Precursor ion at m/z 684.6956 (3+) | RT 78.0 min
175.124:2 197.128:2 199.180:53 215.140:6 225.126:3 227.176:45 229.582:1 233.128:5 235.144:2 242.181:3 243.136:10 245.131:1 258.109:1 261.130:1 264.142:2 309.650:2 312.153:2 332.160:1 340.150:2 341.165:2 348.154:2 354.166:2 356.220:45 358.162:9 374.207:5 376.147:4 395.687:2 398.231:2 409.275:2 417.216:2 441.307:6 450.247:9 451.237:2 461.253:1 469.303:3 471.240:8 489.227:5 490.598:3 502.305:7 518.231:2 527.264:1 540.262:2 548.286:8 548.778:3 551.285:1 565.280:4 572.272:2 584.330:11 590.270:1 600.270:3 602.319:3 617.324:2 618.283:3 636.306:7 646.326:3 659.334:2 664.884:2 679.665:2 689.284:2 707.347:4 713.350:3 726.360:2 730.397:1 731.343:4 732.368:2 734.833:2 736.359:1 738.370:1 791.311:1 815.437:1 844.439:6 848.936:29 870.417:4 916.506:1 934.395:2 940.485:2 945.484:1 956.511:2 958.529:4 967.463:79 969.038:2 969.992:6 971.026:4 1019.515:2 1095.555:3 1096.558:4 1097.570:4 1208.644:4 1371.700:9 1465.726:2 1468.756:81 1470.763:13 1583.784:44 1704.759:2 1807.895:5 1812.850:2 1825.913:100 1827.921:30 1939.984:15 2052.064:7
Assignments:
* 199.18 = a2
* 215.14 = internal LE-CO
* 227.18 = b2
* 243.14 = internal LE
* 258.11 = internal AAD
* 309.65 = y5-H2O^2+
* 332.16 = internal PYA
* 340.15 = internal EID-H2O
* 356.22 = b3
* 358.16 = internal EID
* 374.21 = internal PYL
* 376.15 = internal DPY
* 441.31 = a4
* 450.25 = y3
* 469.30 = b4
* 502.31 = internal PYLK
* 548.29 = y9^2+
* 565.28 = y4
* 584.33 = b5
* 636.31 = y5
* 707.35 = y6
* 726.36 = y12-NH3^2+
* 844.44 = b7
* 848.94 = y14^2+
* 870.42 = y7
* 967.46 = y8
* 969.99 = y16^2+
* 1095.56 = y9
* 1096.56 = y9 M+1
* 1097.57 = y9 M+2
* 1208.64 = y10
* 1371.70 = y11
* 1468.76 = y12
* 1583.78 = y13
* 1807.90 = y15-H2O
* 1825.91 = y15
Possible peptides:
1. LLEIDPYLKPYAADFQR (0.99)
Elemental formula: C97H146N22O27; Monoisotopic mass: 2051.0728 Da; Precursor mass error: -3.8 ppm; Explained intensity: 76%; Bonds covered: 14 of 16; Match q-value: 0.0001; Source protein: 1,4-alpha-glucan branching enzyme (Gbe1, A0A0G2JTB2); Position in protein: 31-47; Observed mass: 2051.065 Da

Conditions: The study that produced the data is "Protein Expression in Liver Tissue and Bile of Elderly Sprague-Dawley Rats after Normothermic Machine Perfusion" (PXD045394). Origin (species): Rattus norvegicus. The study asks how donor age affects liver graft quality during normothermic ex vivo machine perfusion. Livers from 3- and 12-month-old rats were either perfused for 6 hours at 37 °C or kept in static cold storage as reference (6 per group). Liver tissue and bile after perfusion were analysed by label-free proteomics. Liver tissue homogenized and lyophilized; bile after 6 h perfusion; FASP digestion and desalting; nanoHPLC (UltiMate 3000) coupled to ESI-QTOF Impact II; ProteinScape label-free quantification, emPAI for bile. The sample: strain: Sprague-Dawley; material: liver tissue. Cleavage enzyme: trypsin. Source instrument: impact II.